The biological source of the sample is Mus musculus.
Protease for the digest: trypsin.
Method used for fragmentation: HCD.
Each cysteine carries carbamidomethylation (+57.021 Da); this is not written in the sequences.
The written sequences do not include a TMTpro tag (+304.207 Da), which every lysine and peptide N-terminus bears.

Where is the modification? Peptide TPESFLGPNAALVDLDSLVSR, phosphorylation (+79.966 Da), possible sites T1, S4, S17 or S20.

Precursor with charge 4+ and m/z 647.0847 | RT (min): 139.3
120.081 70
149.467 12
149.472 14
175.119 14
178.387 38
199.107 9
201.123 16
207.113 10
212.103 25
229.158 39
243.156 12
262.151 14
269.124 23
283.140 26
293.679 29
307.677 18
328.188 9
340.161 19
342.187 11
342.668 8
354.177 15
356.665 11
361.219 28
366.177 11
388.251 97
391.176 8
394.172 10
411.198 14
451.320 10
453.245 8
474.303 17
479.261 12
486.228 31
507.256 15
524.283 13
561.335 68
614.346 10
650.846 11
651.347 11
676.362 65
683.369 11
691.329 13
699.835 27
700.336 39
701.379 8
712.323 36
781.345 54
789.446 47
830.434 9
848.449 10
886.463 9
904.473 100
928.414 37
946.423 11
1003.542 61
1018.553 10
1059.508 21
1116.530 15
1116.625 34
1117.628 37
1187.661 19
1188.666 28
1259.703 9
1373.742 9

Position of the modification: T1. Written out: T(ph)PESFLGPNAALVDLDSLVSR. The observation of b1+ at 486.228 and b3+ at 712.323 is consistent with T1 and inconsistent with S4. T1, not S17, is consistent with y5+ at 561.335, y6+ at 676.362 and y8+ at 904.473. A modification at T1 accounts for y5+ at 561.335, y6+ at 676.362 and y8+ at 904.473, whereas one at S20 does not.

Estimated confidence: high, 99%
Assigned peaks:
ion	m/z
y1+	175.119
y2+	262.151
y3+	361.219
y4+	474.303
y5+	561.335
y6+	676.362
y7+	789.446
y8+	904.473
y9+	1003.542
y10+	1116.625
y11+	1187.661
b1+	486.228
b3+	712.323
b5+	946.423
b6+	1059.508
b7+	1116.530
y8-H2O+	886.463
b3-H3PO4+	614.346
b4-H3PO4+	701.379
b4-H2O+	781.345
b5-H3PO4+	848.449
b5-H2O+	928.414
b7-H3PO4+	1018.553
internal SL	201.123
internal PN	212.103
internal GPN	269.124
internal PNA	283.140
internal LVD	328.188
internal GPNA	340.161
internal PNAA	354.177
imm F	120.081
y10+ isotope	1117.628
y11+ isotope	1188.666